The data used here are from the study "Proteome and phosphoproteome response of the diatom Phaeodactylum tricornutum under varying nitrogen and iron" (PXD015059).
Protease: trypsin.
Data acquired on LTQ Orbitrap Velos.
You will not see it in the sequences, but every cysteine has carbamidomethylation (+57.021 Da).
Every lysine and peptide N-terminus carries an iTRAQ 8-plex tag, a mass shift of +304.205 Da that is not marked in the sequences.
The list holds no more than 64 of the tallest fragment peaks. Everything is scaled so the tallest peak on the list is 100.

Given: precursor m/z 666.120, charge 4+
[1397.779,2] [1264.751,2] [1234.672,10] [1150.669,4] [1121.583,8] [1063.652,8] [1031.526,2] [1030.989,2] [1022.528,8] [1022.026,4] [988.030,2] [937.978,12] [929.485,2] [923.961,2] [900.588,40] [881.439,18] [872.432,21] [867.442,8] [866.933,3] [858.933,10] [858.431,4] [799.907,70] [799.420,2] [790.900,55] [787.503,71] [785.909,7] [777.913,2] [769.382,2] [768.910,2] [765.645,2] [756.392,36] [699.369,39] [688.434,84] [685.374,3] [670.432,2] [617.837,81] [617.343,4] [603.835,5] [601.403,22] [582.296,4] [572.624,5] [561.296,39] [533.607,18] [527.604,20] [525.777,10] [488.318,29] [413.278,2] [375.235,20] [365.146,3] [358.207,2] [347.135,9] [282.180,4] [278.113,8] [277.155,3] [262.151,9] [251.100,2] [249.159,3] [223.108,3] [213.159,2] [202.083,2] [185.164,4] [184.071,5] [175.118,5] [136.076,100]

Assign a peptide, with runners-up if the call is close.
RFPETDAIYNSYLVSLLISR - 0.99

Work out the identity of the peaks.
136.076 (immonium Y); 688.434 (y6); 617.837 (b8++); 787.503 (y7); 799.907 (b11++); 790.900 (b11-H2O++); 900.588 (y8); 561.296 (b7++); 699.369 (b9++); 756.392 (b10++); 488.318 (y4); 601.403 (y5); 872.432 (b12-H2O++); 375.235 (y3); 881.439 (b12++); 937.978 (b13++); 1234.672 (b8); 525.777 (b6++); 262.151 (y2); 347.135 (int. YNS-H2O); 1022.528 (b15-NH3++); 1121.583 (b7); 1063.652 (y9); 278.113 (int. YN); 184.071 (int. NS-H2O); 175.118 (y1); 185.164 (int. LV-CO); 1022.026 (b15-H2O++); 1150.669 (y10); 223.108 (int. SY-CO); 365.146 (int. YNS); 249.159 (int. IY-CO); 277.155 (int. IY); 251.100 (int. SY); 358.207 (y3-NH3); 213.159 (int. LV); 202.083 (int. NS); 413.278 (int. LVSL); 670.432 (y6-H2O)